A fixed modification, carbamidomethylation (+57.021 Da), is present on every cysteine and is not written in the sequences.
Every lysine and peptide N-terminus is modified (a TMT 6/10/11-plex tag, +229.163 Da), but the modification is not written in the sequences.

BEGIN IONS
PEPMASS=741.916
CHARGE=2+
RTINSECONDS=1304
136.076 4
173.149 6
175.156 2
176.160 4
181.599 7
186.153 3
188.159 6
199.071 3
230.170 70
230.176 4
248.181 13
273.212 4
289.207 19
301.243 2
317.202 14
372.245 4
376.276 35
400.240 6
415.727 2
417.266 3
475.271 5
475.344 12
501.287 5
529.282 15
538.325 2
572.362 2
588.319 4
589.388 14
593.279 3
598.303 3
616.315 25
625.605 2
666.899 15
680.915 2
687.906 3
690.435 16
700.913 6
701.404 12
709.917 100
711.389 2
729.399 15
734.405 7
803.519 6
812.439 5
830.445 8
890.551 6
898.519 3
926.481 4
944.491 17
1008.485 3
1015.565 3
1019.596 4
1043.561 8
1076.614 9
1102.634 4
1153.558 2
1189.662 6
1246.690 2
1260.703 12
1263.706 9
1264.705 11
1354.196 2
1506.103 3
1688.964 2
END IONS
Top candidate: SM[+15.9949]ESITNVK (99%)
Elemental formula: C57[13C]8H113N13[15N]2O21S | Share of listed intensity explained: 66% | Bonds covered: 8 of 8 | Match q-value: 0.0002 | Taxon: Rattus norvegicus | Order not shown by the fragments: none
Ion assignments:
230.170,tag ion
289.207,a1
317.202,b1
376.276,y1
400.240,b2-64
475.344,y2
529.282,b3-64
572.362,y3-17
589.388,y3
593.279,b3
616.315,b4-64
690.435,y4
709.917,precursor-64(2+)
729.399,b5-64
803.519,y5
830.445,b6-64
890.551,y6
944.491,b7-64
1008.485,b7
1019.596,y7
1043.561,b8-64
1102.634,y8-64

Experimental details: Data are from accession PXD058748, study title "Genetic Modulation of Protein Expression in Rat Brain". This one is from Rattus norvegicus. Conditions of this sample: material: whole brain. The proteins underwent trypsin digestion. Data were collected with HCD fragmentation on Orbitrap Fusion.